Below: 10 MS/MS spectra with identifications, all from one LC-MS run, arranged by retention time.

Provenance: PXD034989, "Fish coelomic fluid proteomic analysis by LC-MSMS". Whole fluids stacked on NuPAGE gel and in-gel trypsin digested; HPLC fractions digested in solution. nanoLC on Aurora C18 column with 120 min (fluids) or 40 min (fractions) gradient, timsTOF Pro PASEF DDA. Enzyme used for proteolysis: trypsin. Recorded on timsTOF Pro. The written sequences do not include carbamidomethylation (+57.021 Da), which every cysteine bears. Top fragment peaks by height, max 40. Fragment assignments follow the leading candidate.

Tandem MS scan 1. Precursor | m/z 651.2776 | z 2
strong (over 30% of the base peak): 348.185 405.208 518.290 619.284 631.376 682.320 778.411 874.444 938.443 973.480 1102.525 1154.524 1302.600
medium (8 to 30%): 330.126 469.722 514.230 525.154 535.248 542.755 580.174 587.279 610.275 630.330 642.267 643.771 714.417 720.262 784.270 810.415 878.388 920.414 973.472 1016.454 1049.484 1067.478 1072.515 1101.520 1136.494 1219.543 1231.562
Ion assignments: 405.208 (y(4)); 631.376 (y(6)); 938.443 (y(8)); 518.290 (y(5)); 778.411 (y(7)); 874.444 (y(8)-CH4SO); 619.284 (parent-CH4SO²⁺); 1154.524 (y(10)); 348.185 (y(3)); 714.417 (y(7)-CH4SO); 1049.484 (y(9)-H2O); 1136.494 (y(10)-H2O); 784.270 (b(6)); 642.267 (parent-H2O²⁺); 1067.478 (y(9)); 469.722 (y(8)²⁺); 720.262 (b(6)-CH4SO)
Proposed peptide: M(ox)SECM(ox)LLGSNK (secure, 99%)
Formula: C50H88N14O20S3
Mass error: -4.2 ppm
Explained intensity: 51%
Cleavages seen: 8 of 10
Neutral mass: 1300.541 Da

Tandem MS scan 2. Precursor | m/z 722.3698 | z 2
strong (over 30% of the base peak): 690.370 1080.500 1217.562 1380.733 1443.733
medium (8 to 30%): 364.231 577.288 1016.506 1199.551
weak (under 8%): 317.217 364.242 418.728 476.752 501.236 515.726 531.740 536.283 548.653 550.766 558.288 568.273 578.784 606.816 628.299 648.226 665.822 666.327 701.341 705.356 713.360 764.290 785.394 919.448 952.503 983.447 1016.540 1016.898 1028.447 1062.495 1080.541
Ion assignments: 1443.733 (parent); 690.370 (parent-CH4SO²⁺); 1080.500 (y(10)); 1217.562 (y(11)); 1016.506 (y(10)-CH4SO); 364.231 (b(3)); 1199.551 (y(11)-H2O); 317.217 (y(3)); 713.360 (parent-H2O²⁺); 666.327 (y(12)²⁺ 13C); 1028.447 (b(9)); 665.822 (y(12)²⁺); 919.448 (y(9)-CH4SO); 1062.495 (y(10)-H2O); 983.447 (y(9))
Proposed peptide: LLHPTM(ox)M(ox)GDVLGK (secure, 99%)
Formula: C62H106N16O19S2
Mass error: -0.8 ppm
Explained intensity: 69%
Cleavages seen: 6 of 12
Neutral mass: 1442.725 Da

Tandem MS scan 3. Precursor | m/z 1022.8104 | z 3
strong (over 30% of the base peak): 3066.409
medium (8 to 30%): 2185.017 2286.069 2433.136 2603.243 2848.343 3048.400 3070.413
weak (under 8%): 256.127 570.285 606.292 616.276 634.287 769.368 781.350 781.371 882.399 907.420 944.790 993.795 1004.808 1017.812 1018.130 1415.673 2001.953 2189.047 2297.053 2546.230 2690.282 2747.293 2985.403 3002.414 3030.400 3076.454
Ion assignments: 3066.409 (parent); 2433.136 (y(22)); 2848.343 (y(27)); 2185.017 (y(20)); 2603.243 (y(24)); 2286.069 (y(21)); 2747.293 (y(26)); 2690.282 (y(25)); 616.276 (b(7)-H2O); 634.287 (b(7)); 2297.053 (b(21)); 2546.230 (y(23)); 882.399 (b(9)); 781.350 (b(8)); 606.292 (a(7)); 570.285 (b(7)-CH4SO); 1415.673 (y(27)-H2O²⁺); 907.420 (y(9)); 256.127 (b(3)-CH4SO)
Proposed peptide: AM(ox)TGSGIFTPSTSIYHHAFHHPGGPEEGK (probable, 90%)
Formula: C136H196N38O42S
Mass error: +0.1 ppm
Explained intensity: 76%
Cleavages seen: 10 of 28
Neutral mass: 3065.409 Da

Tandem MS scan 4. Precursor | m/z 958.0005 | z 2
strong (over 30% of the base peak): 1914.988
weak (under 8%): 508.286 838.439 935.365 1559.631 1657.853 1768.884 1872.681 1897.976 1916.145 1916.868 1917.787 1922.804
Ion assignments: 1914.988 (parent); 1657.853 (y(14)); 1768.884 (b(15)); 508.286 (b(4)); 838.439 (b(7))
Proposed peptide: KEHITQTFDNINDLVK (probable, 90%)
Formula: C84H135N23O28
Mass error: +0.9 ppm
Explained intensity: 85%
Cleavages seen: 4 of 15
Neutral mass: 1913.986 Da

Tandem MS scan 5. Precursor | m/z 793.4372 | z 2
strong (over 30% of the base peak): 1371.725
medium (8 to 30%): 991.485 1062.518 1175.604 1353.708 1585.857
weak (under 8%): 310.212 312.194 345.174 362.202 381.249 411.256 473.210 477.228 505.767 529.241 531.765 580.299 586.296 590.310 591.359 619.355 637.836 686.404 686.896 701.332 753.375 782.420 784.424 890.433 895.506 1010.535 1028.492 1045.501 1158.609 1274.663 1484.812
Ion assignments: 1371.725 (y(12)); 1585.857 (parent); 1175.604 (y(10)); 1062.518 (y(9)); 1353.708 (y(12)-H2O); 1484.812 (y(13)); 531.765 (y(9)²⁺); 637.836 (y(11)²⁺); 1045.501 (y(9)-NH3); 411.256 (b(4)); 784.424 (parent-H2O²⁺); 310.212 (internal IPV); 1274.663 (y(11)); 312.194 (b(3))
Proposed peptide: TIPVICNDILDKGK (probable, 90%)
Formula: C69H120N18O22S
Mass error: +3.4 ppm
Explained intensity: 74%
Cleavages seen: 5 of 13
Neutral mass: 1584.860 Da

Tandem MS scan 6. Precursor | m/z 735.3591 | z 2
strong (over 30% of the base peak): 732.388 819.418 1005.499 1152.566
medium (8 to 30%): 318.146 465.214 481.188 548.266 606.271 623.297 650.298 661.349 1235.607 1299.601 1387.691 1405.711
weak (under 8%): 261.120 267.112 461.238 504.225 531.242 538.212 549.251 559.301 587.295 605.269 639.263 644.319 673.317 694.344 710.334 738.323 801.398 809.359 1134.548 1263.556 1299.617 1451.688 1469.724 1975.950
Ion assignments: 819.418 (y(8)); 1005.499 (y(9)); 1152.566 (y(10)); 732.388 (y(7)); 548.266 (y(5)); 650.298 (y(11)²⁺); 661.349 (y(6)); 1299.601 (y(11)); 318.146 (b(3)); 1235.607 (y(11)-CH4SO); 481.188 (internal M(ox)FW); 465.214 (b(4)); 531.242 (y(5)-NH3); 801.398 (y(8)-H2O); 587.295 (b(5)-CH4SO); 644.319 (y(6)-NH3); 809.359 (b(7)); 738.323 (b(6)); 710.334 (a(6)); 1134.548 (y(10)-H2O); 461.238 (y(4))
Proposed peptide: GLM(ox)FWSAISNEAK (secure, 99%)
Formula: C66H100N16O20S
Mass error: +1.1 ppm
Explained intensity: 79%
Cleavages seen: 8 of 12
Neutral mass: 1468.704 Da

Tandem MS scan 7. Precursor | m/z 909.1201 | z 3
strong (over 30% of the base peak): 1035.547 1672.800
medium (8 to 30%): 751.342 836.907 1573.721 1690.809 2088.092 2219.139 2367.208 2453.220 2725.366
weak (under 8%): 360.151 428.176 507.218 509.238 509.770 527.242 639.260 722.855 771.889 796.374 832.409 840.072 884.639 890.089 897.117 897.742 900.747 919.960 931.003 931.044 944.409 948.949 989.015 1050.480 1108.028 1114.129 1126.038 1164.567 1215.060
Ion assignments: 1035.547 (y(10)); 1672.800 (b(16)-H2O); 1573.721 (b(15)-H2O); 1690.809 (b(16)); 2088.092 (y(20)); 836.907 (b(16)-H2O²⁺); 2219.139 (y(21)); 751.342 (b(7)); 2453.220 (y(23)); 796.374 (b(15)²⁺); 1164.567 (b(11)); 360.151 (b(4)); 527.242 (internal PDNTV); 428.176 (internal PDNT); 507.218 (b(5))
Proposed peptide: SGQSFMIDGKLPDNTVPGSSSNIFVK (probable, 90%)
Formula: C119H189N31O40S
Mass error: -1.6 ppm
Explained intensity: 71%
Cleavages seen: 8 of 25
Neutral mass: 2724.338 Da

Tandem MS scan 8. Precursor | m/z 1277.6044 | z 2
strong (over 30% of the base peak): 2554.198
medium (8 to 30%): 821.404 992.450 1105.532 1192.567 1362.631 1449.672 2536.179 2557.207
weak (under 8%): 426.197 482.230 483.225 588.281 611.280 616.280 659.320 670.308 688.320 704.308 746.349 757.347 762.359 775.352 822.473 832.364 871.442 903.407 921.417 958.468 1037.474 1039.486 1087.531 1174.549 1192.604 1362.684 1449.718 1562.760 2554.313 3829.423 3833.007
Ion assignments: 2554.198 (parent); 1105.532 (b(10)); 1192.567 (b(11)); 1449.672 (y(13)); 992.450 (b(9)); 1362.631 (y(12)); 821.404 (y(7)); 921.417 (b(8)); 903.407 (b(8)-H2O); 1087.531 (b(10)-H2O); 616.280 (b(5)); 1174.549 (b(11)-H2O); 588.281 (a(5)); 1037.474 (y(9)); 1562.760 (y(14)); 482.230 (y(4))
Proposed peptide: AYAFYASFAISPEVTDPELDGYK (probable, 90%)
Formula: C120H168N24O38
Mass error: -0.3 ppm
Explained intensity: 72%
Cleavages seen: 8 of 22
Neutral mass: 2553.194 Da

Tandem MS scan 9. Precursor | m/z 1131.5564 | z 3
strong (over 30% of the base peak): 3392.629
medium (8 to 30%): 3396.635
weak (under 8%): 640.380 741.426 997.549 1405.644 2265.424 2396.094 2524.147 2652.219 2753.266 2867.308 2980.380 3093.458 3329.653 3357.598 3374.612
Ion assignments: 3392.629 (parent); 2396.094 (y(21)); 3093.458 (y(27)); 2524.147 (y(22)); 2867.308 (y(25)); 2980.380 (y(26)); 1405.644 (y(12)); 997.549 (b(8)); 2652.219 (y(23)); 2753.266 (y(24)); 741.426 (b(6)); 640.380 (b(5))
Proposed peptide: WLILNTQQPDGIFNEFAPVYHSEM(ox)TGNVR (probable, 90%)
Formula: C153H226N40O46S
Mass error: +5.2 ppm
Explained intensity: 78%
Cleavages seen: 8 of 28
Neutral mass: 3391.647 Da

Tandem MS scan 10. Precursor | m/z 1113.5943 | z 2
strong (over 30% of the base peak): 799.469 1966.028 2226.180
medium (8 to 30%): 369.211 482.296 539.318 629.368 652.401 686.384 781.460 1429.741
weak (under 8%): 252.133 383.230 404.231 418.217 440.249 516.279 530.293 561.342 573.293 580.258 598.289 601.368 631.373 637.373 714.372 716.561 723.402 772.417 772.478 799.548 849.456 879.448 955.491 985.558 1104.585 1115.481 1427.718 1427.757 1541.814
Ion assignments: 2226.180 (parent); 1966.028 (y(19)); 799.469 (b(8)); 629.368 (b(6)); 781.460 (b(8)-H2O); 539.318 (internal PTAVGL); 686.384 (b(7)); 369.211 (internal PTAV); 1427.718 (y(13)); 1104.585 (parent-H2O²⁺); 530.293 (b(5)); 723.402 (y(7)); 601.368 (a(6))
Proposed peptide: IFPTAVGLPMELSFYTAAVAK (probable, 90%)
Formula: C106H164N22O28S
Mass error: -2.9 ppm
Explained intensity: 74%
Cleavages seen: 6 of 20
Neutral mass: 2225.174 Da